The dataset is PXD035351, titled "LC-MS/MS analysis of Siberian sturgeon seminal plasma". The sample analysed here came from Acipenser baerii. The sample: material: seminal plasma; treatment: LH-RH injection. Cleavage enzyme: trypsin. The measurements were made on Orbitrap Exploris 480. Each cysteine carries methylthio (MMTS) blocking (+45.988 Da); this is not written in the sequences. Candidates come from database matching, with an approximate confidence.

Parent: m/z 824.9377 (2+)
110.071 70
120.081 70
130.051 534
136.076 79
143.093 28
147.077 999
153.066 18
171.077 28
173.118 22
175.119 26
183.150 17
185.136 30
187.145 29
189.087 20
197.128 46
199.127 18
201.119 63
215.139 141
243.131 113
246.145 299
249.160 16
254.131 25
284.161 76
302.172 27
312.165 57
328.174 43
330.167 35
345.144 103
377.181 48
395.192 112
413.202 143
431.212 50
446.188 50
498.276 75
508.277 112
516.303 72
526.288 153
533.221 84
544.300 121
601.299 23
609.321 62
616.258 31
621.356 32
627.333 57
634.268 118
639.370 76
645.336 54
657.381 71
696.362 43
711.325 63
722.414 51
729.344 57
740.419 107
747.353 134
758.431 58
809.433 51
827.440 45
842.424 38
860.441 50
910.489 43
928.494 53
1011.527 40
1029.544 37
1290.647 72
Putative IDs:
1. ELSTLLTSTTQDLVQ | 0.99
Modified residues: none
Monoisotopic mass: 1647.8567 Da
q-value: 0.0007
Protein: Type-4 ice-structuring protein LS-12 (EOD39_21253, A0A444UT93)
Location: 43-57
Termini: one end was not made by the enzyme
Ion assignments: y1 at 147.077, y2 at 246.145, b2 at 243.131, b3 at 330.167, b4 at 431.212, b5 at 544.300, b6 at 657.381, b7 at 758.431, b12 at 1290.647, y1-NH3 at 130.051, b4-H2O at 413.202, b5-H2O at 526.288, b6-H2O at 639.370, b7-H2O at 740.419, b8-H2O at 827.440, b9-H2O at 928.494, b10-H2O at 1029.544, a2 at 215.139, a3 at 302.172, a5 at 516.303, ST-H2O internal at 171.077, ST internal at 189.087, TQD internal at 345.144, TTQD internal at 446.188